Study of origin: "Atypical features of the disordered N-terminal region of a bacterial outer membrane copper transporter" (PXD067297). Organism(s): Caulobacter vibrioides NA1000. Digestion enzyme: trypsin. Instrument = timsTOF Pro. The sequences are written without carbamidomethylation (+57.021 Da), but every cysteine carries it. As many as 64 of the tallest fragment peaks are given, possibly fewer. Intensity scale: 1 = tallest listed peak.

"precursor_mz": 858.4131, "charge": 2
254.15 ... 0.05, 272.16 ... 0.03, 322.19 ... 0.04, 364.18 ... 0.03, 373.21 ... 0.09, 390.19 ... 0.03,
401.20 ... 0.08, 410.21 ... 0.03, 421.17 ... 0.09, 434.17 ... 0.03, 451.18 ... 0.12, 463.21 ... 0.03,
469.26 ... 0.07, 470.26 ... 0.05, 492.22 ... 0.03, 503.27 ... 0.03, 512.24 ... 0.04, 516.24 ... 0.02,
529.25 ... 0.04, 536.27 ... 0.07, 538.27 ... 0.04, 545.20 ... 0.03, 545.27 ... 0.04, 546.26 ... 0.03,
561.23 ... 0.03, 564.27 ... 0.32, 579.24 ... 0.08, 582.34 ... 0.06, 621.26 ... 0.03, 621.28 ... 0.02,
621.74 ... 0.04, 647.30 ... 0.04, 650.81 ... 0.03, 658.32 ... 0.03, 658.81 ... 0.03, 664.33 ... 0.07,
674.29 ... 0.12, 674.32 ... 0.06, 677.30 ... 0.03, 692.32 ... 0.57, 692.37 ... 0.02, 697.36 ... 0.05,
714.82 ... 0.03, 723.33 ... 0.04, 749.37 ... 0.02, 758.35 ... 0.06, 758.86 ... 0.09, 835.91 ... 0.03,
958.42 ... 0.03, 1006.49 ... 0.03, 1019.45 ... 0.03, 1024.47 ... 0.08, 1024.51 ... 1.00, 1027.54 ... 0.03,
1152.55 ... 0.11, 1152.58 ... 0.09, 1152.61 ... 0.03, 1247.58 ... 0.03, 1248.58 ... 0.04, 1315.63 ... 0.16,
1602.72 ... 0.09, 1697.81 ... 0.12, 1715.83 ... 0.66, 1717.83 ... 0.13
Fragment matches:
ion	m/z
b3-18	254.15
b3	272.16
y2	322.19
a4	373.21
b4	401.20
internal-EYQ	421.17
internal-SAEY	451.18
y3	469.26
a5	536.27
b5-18	546.26
b5	564.27
y4	582.34
y10^2	658.32
y10^2 13C	658.81
a6	664.33
b6-18	674.32
b6	692.32
y5	697.36
y12-18^2	749.37
y12^2	758.35
y12^2 13C	758.86
y8-18	1006.49
b9	1019.45
y8	1024.51
y9	1152.58
b11	1247.58
b11 13C	1248.58
y10	1315.63
y13	1602.72
precursor	1715.83
Rank 1: ISAEYQPTEDLFFR (50%) / LSAEYQPTEDLFFR (50%)
Measured neutral mass: 1714.812 Da